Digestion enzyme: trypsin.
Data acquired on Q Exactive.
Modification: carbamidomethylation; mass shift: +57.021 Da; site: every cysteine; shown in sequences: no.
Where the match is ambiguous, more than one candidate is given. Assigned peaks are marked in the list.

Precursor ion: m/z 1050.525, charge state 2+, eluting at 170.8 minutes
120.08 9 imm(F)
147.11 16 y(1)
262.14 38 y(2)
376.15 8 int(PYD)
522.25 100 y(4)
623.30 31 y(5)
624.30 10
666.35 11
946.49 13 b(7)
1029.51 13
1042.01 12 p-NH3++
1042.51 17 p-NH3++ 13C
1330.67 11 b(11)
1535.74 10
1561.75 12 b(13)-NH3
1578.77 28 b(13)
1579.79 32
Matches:
1) [Carbamyl]-LLREDYLAQNAFTPYDK | 0.30
2) something else | 0.70